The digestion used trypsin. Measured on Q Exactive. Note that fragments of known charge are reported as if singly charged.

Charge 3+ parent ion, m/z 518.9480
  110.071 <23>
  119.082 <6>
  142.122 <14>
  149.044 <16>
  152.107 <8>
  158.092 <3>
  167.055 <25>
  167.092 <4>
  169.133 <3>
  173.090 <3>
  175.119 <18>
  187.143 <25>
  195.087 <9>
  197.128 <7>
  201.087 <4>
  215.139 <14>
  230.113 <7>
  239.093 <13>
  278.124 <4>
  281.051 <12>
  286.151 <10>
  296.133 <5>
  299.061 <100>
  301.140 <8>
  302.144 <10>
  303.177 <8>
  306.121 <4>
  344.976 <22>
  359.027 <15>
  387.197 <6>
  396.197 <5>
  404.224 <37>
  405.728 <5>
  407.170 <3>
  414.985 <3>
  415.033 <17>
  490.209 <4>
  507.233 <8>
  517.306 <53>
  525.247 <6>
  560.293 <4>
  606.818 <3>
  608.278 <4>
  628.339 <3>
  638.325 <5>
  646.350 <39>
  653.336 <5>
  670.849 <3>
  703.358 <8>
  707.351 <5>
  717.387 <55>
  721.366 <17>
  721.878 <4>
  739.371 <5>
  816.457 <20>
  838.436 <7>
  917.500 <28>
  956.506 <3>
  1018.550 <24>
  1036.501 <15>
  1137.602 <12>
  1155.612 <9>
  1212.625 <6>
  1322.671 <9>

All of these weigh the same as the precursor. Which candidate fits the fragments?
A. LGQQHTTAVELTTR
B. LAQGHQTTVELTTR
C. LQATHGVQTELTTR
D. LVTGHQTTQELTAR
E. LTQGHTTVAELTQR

Choice E, LTQGHTTVAELTQR. Compare the matched b and y ions: 2 for A, 2 for B, 2 for C, 4 for D and 18 for E.

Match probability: 99%
Peaks accounted for:
imm. H	110.071
y(1)-NH3	158.092
int(GH-CO)	167.092
int(AE-CO)	173.090
y(1)	175.119
a(2)	187.143
int(GH)	195.087
b(2)-H2O	197.128
int(AE)	201.087
b(2)	215.139
int(TQ)	230.113
int(GHT-H2O)	278.124
y(2)-NH3	286.151
int(GHT)	296.133
y(2)	303.177
y(3)-NH3	387.197
y(3)	404.224
y(4)	517.306
y(11)^2	606.818
y(5)-H2O	628.339
b(6)	638.325
y(5)	646.350
y(12)^2	670.849
y(6)	717.387
y(13)^2	721.366
b(7)	739.371
y(7)	816.457
b(8)	838.436
y(8)	917.500
y(9)	1018.550
y(10)-H2O	1137.602
y(10)	1155.612
y(11)	1212.625
y(12)-H2O	1322.671